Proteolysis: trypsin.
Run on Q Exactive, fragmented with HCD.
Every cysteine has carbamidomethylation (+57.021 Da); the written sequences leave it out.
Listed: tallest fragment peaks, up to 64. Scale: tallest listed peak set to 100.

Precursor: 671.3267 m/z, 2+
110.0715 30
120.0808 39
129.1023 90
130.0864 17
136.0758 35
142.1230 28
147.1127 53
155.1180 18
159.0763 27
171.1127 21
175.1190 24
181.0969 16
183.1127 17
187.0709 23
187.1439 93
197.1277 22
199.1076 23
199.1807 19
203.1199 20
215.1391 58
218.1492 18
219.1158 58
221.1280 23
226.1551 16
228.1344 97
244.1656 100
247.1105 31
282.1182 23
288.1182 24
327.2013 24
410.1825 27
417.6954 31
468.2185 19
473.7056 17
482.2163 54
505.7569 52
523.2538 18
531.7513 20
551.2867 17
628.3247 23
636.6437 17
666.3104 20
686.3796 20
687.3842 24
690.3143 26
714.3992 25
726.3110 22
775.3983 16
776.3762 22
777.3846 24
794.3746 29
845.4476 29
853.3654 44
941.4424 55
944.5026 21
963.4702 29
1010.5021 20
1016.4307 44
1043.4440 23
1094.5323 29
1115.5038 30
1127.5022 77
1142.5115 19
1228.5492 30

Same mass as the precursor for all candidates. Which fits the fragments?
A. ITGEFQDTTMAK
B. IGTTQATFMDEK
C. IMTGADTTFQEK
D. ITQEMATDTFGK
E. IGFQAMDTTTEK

ITGEFQDTTMAK, labeled A.

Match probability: 90%
Peaks accounted for:
244.1656	a3
187.1439	a2
129.1023	y1-H2O
1127.5022	y10
215.1391	b2
941.4424	y8
147.1127	y1
120.0808	immonium F
1228.5492	y11
794.3746	y7
288.1182	int TGE
197.1277	b2-H2O
666.3104	y6
218.1492	y2
130.0864	y1-NH3
551.2867	y5